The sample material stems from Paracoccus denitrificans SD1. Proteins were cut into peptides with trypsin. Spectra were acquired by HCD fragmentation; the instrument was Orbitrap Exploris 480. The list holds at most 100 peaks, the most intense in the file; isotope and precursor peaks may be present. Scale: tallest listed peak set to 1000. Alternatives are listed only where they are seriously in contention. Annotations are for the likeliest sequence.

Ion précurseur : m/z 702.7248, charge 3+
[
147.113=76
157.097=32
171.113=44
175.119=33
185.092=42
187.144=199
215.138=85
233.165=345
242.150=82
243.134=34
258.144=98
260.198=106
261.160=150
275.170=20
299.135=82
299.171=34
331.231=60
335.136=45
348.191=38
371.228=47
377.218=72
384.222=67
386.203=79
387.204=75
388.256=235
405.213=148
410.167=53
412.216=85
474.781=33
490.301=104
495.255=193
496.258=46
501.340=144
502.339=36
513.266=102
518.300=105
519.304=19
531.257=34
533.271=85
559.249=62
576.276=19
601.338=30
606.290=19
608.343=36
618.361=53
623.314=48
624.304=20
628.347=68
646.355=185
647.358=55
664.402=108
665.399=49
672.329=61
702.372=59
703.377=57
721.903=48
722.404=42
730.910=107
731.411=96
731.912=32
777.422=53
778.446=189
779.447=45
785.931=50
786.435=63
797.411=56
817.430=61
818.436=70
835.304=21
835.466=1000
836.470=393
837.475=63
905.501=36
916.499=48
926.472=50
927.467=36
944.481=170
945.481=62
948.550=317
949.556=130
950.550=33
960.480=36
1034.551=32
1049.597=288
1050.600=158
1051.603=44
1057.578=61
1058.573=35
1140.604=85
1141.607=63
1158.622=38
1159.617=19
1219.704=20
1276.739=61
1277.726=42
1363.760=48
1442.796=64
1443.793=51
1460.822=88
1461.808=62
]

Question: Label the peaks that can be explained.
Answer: 147.113 -> y1 +K, 260.198 -> y2 +L, 331.231 -> y3 +A, 388.256 -> y4 +G, 501.340 -> y5 +L, 664.402 -> y6 +Y, 778.446 -> y7 +N, 835.466 -> y8 +G, 948.550 -> y9 +L, 474.781 -> y9++, 1049.597 -> y10 +T, 1219.704 -> y12 +GL, 1276.739 -> y13 +G, 1363.760 -> y14 +S, 1460.822 -> y15 +P, 730.910 -> y15++, 261.160 -> b2 +IF, 348.191 -> b3 +S, 405.213 -> b4 +G, 518.300 -> b5 +I, 646.355 -> b6 +Q, 944.481 -> b10, 1057.578 -> b11 +L, 1158.622 -> b12 +T, 371.228 -> y4-NH3, 818.436 -> y8-NH3, 1442.796 -> y15-H2O, 721.903 -> y15-H2O++, 785.931 -> y16-H2O++, 786.435 -> y16-NH3++, 628.347 -> b6-H2O, 926.472 -> b10-H2O, 1140.604 -> b12-H2O, 233.165 -> a2, 377.218 -> a4, 490.301 -> a5, 618.361 -> a6, 157.097 -> PS-CO internal, 171.113 -> GI internal, 185.092 -> PS internal, 187.144 -> LT-CO internal, 215.138 -> LT internal, 242.150 -> IQ internal, 258.144 -> SGI internal, 299.135 -> PSGG internal, 299.171 -> GIQ internal, 335.136 -> GNY internal, 386.203 -> SGIQ internal, 412.216 -> PSGGL internal, 513.266 -> PSGGLT internal, 502.339 -> y5 13C, 519.304 -> b5 13C, 647.358 -> b6 13C, 665.399 -> y6 13C, 722.404 -> y15-H2O++ 13C, 731.411 -> y15++ 13C, 731.912 -> y15++ 13C2, 779.447 -> y7 13C, 836.470 -> y8 13C, 837.475 -> y8 13C2, 927.467 -> b10-H2O 13C, 945.481 -> b10 13C, 949.556 -> y9 13C, 1050.600 -> y10 13C, 1051.603 -> y10 13C2, 1058.573 -> b11 13C, 1141.607 -> b12-H2O 13C, 1159.617 -> b12 13C, 1443.793 -> y15-H2O 13C

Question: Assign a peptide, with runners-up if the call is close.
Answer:
- IFSGIQPSGGLTLGNYLGALK (confidence 99%)

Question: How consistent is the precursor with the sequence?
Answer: Theoretical m/z 702.7246; mass error +0.2 ppm.

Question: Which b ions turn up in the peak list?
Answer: b2, b3, b4, b5, b6, b10, b11 and b12.